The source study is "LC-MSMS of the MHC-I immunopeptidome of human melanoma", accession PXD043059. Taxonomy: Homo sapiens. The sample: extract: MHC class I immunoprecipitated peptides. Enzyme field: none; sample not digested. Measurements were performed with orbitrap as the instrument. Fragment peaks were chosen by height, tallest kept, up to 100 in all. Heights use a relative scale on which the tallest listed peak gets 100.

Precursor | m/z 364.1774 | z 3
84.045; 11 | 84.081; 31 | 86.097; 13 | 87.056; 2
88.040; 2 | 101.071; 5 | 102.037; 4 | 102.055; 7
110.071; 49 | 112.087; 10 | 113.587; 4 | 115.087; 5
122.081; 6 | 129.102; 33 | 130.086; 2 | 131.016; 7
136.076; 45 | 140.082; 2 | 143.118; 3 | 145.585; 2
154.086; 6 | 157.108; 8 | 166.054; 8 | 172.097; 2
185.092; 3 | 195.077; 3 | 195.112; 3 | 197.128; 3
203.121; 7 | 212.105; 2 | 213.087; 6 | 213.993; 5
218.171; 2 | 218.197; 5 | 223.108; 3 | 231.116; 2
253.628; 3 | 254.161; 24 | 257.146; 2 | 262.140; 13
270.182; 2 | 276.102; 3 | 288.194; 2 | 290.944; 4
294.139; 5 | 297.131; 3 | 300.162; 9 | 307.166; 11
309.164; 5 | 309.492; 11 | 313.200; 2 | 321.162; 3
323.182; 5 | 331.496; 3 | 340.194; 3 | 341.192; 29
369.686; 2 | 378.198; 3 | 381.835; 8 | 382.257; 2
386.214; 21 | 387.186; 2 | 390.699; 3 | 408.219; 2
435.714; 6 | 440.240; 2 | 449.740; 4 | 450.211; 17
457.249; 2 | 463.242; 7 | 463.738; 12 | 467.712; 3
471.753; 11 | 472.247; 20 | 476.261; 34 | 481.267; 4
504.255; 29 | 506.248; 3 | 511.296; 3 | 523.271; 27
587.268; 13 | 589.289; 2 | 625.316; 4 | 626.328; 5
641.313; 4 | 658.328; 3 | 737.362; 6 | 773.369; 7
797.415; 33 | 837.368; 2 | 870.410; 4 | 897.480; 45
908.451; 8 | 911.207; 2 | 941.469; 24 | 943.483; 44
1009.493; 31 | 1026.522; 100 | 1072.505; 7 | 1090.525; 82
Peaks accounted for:
166.054 → y1 +M(+15.99)
450.211 → y3 +RQ
587.268 → y4 +H
294.139 → y4²⁺
837.368 → y6 +SY
467.712 → y7²⁺ +P
254.161 → b2 +RP
341.192 → b3 +S
504.255 → b4 +Y
641.313 → b5 +H
321.162 → b5²⁺
797.415 → b6 +R
463.242 → b7²⁺ +Q
102.055 → y1-CH4SO
276.102 → y2-H2O
386.214 → y3-CH4SO
523.271 → y4-CH4SO
262.140 → y4-CH4SO²⁺
773.369 → y6-CH4SO
435.714 → y7-CH4SO²⁺
323.182 → b3-H2O
390.699 → b6-NH3²⁺
908.451 → b7-NH3
313.200 → a3
476.261 → a4
1090.525 → parent
84.045 → imm Q-NH3
101.071 → imm Q
110.071 → imm H
112.087 → imm R-NH3
136.076 → imm Y
Interpretation: RPSYHRQM(+15.99)
Match probability: 99%
Molecular formula: C45H71N17O13S | Theoretical neutral mass: 1089.5138 Da | Error: -3.1 ppm | Intensity explained: 47% | Backbone bonds with an ion: 7 of 7 | Protein match: ETS translocation variant 5 (ETV5, P41161) | Organism: Homo sapiens | Residues the ladder does not order: none